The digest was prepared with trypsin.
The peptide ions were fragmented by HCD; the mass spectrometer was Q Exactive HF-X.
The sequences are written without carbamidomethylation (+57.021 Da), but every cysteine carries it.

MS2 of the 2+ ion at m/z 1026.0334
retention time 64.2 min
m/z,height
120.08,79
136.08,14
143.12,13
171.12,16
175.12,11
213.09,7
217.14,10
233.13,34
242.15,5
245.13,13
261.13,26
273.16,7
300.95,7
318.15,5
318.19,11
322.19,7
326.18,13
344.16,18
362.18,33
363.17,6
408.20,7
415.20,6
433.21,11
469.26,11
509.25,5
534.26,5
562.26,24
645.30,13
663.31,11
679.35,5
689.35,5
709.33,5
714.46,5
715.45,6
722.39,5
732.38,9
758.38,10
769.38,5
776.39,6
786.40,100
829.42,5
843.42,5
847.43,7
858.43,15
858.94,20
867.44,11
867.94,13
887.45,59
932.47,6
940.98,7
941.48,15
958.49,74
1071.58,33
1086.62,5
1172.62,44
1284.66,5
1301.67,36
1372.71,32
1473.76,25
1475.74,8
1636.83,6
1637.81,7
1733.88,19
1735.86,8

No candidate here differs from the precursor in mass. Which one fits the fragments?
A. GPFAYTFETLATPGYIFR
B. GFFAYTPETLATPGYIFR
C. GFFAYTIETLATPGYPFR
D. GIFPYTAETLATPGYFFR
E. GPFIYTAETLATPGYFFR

D - GIFPYTAETLATPGYFFR. Compare the matched b and y ions: 2 for A, 2 for B, 2 for C, 19 for D and 14 for E.

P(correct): 99%
Explained peaks: y(6) = 786.40, immonium F = 120.08, y(8) = 958.49, y(7) = 887.45, y(10) = 1172.62, y(11) = 1301.67, PY-CO internal = 233.13, y(9) = 1071.58, PYT internal = 362.18, y(12) = 1372.71, PY internal = 261.13, y(13) = 1473.76, PYTAE internal = 562.26, y(15)-NH3²⁺ = 858.94, y(15) = 1733.88, PYT-H2O internal = 344.16, b(2) = 171.12, y(15)-H2O²⁺ = 858.43, y(16)²⁺ isotope = 941.48, immonium Y = 136.08, y(15)²⁺ isotope = 867.94, a(2) = 143.12, FP internal = 245.13, y(15)²⁺ = 867.44, PYTAET internal = 663.31, b(3) = 318.19, PYTA internal = 433.21, y(3) = 469.26, y(1) = 175.12, FP-CO internal = 217.14, b(7)-H2O = 732.38, y(2) = 322.19, y(16)²⁺ = 940.98, FPY internal = 408.20, y(14) = 1636.83, PGY internal = 318.15, y(6)-NH3 = 769.38, y(5) = 689.35, b(6) = 679.35, FPYT internal = 509.25